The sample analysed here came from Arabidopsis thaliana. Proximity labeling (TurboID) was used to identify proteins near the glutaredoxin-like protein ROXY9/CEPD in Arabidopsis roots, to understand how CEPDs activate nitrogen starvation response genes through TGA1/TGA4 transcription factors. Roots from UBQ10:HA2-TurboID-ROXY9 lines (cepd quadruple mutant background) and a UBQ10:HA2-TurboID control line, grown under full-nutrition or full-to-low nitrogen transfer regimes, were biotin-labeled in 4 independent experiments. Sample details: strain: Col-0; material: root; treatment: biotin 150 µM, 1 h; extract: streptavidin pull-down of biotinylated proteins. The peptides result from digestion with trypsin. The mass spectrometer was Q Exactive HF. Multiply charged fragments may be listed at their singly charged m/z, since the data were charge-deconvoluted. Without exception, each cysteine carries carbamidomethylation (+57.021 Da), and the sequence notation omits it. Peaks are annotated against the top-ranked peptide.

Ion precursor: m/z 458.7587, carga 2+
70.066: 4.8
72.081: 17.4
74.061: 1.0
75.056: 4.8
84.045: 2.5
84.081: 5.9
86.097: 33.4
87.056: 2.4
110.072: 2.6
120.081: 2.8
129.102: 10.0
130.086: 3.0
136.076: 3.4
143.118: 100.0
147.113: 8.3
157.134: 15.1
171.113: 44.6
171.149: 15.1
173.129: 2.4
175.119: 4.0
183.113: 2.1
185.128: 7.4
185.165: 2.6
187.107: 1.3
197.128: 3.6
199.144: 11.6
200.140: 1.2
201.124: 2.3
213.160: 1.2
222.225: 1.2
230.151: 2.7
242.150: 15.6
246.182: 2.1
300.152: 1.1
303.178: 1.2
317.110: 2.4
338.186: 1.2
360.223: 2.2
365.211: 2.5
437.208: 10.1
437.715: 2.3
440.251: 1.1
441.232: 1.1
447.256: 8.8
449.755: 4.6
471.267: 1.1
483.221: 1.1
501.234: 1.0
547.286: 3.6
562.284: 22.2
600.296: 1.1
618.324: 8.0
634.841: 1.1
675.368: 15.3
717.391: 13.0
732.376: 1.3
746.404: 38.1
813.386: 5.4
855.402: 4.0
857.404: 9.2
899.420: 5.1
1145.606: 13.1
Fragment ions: [(72.081, "imm V"), (84.081, "imm K-NH3"), (86.097, "imm L/I"), (87.056, "imm N"), (129.102, "y1-H2O"), (130.086, "y1-NH3"), (143.118, "a2"), (147.113, "y1"), (157.134, "int. IA-CO"), (171.113, "b2"), (185.128, "int. IA"), (242.150, "b3"), (246.182, "y2"), (317.110, "int. DSN"), (338.186, "y6++"), (360.223, "y3"), (447.256, "y4"), (449.755, "p-H2O++"), (562.284, "y5"), (675.368, "y6"), (746.404, "y7")]
Candidate peptides:
- GIALDSNVK 0.99
Chemical formula: C39H69N11O14
Theoretical neutral mass: 915.5025 Da
Precursor mass error: +0.3 ppm
Share of listed intensity explained: 69%
Bonds covered: 7 of 8